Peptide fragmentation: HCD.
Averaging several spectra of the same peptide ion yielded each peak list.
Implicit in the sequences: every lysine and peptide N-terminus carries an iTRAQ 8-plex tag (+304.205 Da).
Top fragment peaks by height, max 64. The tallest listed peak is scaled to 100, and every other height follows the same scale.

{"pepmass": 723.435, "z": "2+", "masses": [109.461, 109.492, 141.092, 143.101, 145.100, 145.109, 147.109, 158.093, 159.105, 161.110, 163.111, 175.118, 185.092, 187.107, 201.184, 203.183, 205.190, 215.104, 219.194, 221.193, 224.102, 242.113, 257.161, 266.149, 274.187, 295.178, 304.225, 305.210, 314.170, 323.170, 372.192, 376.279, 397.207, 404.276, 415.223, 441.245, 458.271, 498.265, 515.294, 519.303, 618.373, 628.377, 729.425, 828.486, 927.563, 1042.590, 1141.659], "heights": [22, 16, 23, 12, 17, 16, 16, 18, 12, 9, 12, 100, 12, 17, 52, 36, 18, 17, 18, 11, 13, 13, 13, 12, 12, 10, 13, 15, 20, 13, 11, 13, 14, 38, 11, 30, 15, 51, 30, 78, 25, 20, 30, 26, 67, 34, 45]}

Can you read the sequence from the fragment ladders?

Precursor m/z 723.435 at 2+ works out to 1444.855 Da neutral mass.

y fragments, read from the C-terminus, starting with one water and one proton (19.018):
y1 175.118: +156.100 = R
y2 274.187: +99.069 = V
y4 458.271: +184.084 = possibly P + S (order not shown)
y5 515.294: +57.023 = G
y6 628.377: +113.083 = L/I
y7 729.425: +101.048 = T
y8 828.486: +99.061 = V
y9 927.563: +99.077 = V
y10 1042.590: +115.027 = D
MH+ - last y ion: 403.27 = V with the terminal +304.21

With a proton (1.007) as the starting point, the b ladder from the N-terminus reads:
b1 404.276: +403.269 = V with the terminal +304.21
b2 519.303: +115.027 = D
b3 618.373: +99.070 = V

Together the steps give VDVVTLG[184.084]VR, with each open stretch written as its mass. I and L are not distinguished.

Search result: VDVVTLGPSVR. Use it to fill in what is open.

PS accounts for the 184.084 gap (calc. 184.085).
Calculated mass 1444.856 Da; observed 1444.855 Da.

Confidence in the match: 99%
Matched peaks: 175.118 = y1, 274.187 = y2, 458.271 = y4, 515.294 = y5, 628.377 = y6, 729.425 = y7, 828.486 = y8, 927.563 = y9, 1042.590 = y10, 404.276 = b1, 519.303 = b2, 618.373 = b3, 158.093 = y1-NH3, 257.161 = y2-NH3, 441.245 = y4-NH3, 498.265 = y5-NH3, 376.279 = a1, 185.092 = int(PS), 187.107 = int(SV), 215.104 = int(DV), 224.102 = int(GPS-H2O), 242.113 = int(GPS), 314.170 = int(DVV), 415.223 = int(DVVT), 305.210 = cleaved tag